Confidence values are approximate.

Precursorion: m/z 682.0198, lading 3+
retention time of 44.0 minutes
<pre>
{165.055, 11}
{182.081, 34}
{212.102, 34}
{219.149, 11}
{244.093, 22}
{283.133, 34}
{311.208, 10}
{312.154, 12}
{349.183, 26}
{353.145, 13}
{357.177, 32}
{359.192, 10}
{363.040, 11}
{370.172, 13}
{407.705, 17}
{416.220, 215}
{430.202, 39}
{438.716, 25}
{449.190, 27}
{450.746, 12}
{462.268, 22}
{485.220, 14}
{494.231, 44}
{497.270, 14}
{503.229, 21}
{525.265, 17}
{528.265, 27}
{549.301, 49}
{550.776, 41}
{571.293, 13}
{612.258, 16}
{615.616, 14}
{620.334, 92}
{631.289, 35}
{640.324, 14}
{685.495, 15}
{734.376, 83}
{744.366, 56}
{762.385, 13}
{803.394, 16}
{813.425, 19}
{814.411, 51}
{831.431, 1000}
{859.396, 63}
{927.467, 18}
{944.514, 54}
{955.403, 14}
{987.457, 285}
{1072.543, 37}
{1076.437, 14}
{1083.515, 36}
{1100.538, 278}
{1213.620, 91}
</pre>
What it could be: {"KGEGMQLDQLIPNASLSSR": "99%"}
PTMs: none
Error: -2.1 ppm
Backbone bonds with an ion: 12 of 18
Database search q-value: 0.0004
Order not fixed by the main ion series: K1-M5, S17-R19
Assignments: 349.183 -> y3+ +SSR, 462.268 -> y4+ +L, 549.301 -> y5+ +S, 620.334 -> y6+ +A, 734.376 -> y7+ +N, 831.431 -> y8+ +P, 416.220 -> y8++, 944.514 -> y9+ +I, 503.229 -> b5+, 631.289 -> b6+ +Q, 744.366 -> b7+ +L, 859.396 -> b8+ +D, 430.202 -> b8++, 987.457 -> b9+ +Q, 494.231 -> b9++, 1100.538 -> b10+ +L, 550.776 -> b10++, 1213.620 -> b11+ +I, 813.425 -> y8-H2O+, 814.411 -> y8-NH3+, 407.705 -> y8-NH3++, 485.220 -> b5-H2O+, 1083.515 -> b10-NH3+, 1072.543 -> a10+, 212.102 -> internal-PN, 244.093 -> internal-DQ, 357.177 -> internal-QLD, 359.192 -> internal-ASLS, 370.172 -> internal-PNAS

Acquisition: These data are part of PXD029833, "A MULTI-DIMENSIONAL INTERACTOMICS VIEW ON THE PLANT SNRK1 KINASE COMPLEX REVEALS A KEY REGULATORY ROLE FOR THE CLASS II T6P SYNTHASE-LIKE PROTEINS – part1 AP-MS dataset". The sample under study is from Arabidopsis thaliana. Digestion enzyme: trypsin.